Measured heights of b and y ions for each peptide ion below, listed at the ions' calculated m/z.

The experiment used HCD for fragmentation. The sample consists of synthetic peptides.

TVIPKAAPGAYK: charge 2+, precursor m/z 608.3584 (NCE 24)
147.113	4	y1
201.123	43	b2
310.176	4	y2
314.207	17	b3
403.232	3	y8 2+
451.758	91	y9 2+
508.300	44	y10 2+
535.287	7	y5
557.835	2	y11 2+
606.325	5	y6
610.392	2	b6
677.362	11	y7
681.429	3	b7
805.457	4	y8
902.509	100	y9
906.541	5	b10
1015.594	10	y10
1069.604	4	b11

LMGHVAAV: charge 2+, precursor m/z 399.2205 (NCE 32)
118.086	100	y1
189.123	53	y2
220.110	3	b4 2+
245.132	6	b2
260.160	2	y3
269.644	11	b5 2+
305.163	7	b6 2+
359.229	4	y4
439.212	67	b4
538.281	35	b5
553.309	26	y6
609.318	49	b6
680.355	20	b7
684.350	19	y7

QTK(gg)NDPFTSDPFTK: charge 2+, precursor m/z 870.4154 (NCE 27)
147.113	4	y1
230.114	3	b2
248.160	14	y2
395.229	3	y3
472.251	8	b3
492.282	87	y4
586.294	2	b4
607.309	10	y5
694.341	18	y6
701.321	6	b5
755.862	20	y12 2+
795.388	20	y7
806.386	11	y13 2+
942.457	5	y8
1039.510	100	y9
1154.536	21	y10
1248.549	5	b10
1268.579	23	y11

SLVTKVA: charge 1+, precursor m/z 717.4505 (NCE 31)
201.123	65	b2
300.192	52	b3
317.218	31	y3
401.239	77	b4
418.266	33	y4
529.334	18	b5
628.403	100	b6

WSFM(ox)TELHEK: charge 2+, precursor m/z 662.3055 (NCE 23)
147.113	11	y1
274.119	34	b2
276.155	17	y2
413.214	20	y3
421.187	5	b3
452.216	3	y7 2+
525.750	100	y8 2+
526.298	9	y4
568.222	13	b4
569.266	48	y9 2+
589.253	5	b9 2+
655.341	14	y5
756.389	37	y6
798.313	4	b6
903.424	29	y7
911.397	4	b7
1048.456	13	b8
1050.492	52	y8
1137.525	42	y9
1177.498	9	b9

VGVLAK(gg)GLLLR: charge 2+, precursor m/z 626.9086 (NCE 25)
157.097	5	b2
175.119	31	y1
256.166	47	b3
288.203	27	y2
369.250	21	b4
401.287	35	y3
440.287	22	b5
442.787	10	y7 2+
499.329	94	y8 2+
514.371	11	y4
548.864	34	y9 2+
571.393	97	y5
577.374	34	y10 2+
682.425	57	b6
739.446	9	b7
813.531	74	y6
852.530	24	b8
884.568	100	y7
965.614	21	b9
997.652	49	y8
1078.698	27	b10
1096.720	4	y9